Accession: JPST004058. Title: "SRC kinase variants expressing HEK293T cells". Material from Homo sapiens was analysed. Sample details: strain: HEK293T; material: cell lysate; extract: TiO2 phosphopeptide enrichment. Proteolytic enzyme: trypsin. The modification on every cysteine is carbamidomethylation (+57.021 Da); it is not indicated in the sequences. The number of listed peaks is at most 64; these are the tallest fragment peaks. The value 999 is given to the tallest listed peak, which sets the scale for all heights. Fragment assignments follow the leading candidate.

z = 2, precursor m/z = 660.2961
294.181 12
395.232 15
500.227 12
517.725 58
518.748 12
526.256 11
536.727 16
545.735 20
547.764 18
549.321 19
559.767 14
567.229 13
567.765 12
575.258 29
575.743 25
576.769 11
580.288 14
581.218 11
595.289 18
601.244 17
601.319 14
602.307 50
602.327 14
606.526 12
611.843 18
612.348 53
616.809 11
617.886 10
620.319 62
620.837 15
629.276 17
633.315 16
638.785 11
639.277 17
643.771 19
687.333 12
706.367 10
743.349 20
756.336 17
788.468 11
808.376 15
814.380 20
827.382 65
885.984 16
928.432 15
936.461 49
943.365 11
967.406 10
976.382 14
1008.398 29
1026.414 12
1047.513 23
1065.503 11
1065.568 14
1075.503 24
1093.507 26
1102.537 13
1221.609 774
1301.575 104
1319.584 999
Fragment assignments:
mz,ion
294.181,y2
395.232,y3
517.725,y8++
687.333,b6
1026.414,b9
936.461,y8-H3PO4
526.256,y9-H3PO4++
756.336,b7-H3PO4
827.382,b8-H3PO4
928.432,b9-H3PO4
1008.398,b9-H2O
1075.503,b10-H3PO4
1319.584,prec
Assignment: LGDMRNS(+79.97)ATFK
Conf.: probable
Alternative assignments: none
Elemental formula: C52H87N16O20PS | Theoretical neutral mass: 1318.5741 Da | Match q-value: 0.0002 | Protein: Tumor protein D54 (TPD52L2, O43399) | Residues: 155-165 | Taxon: Homo sapiens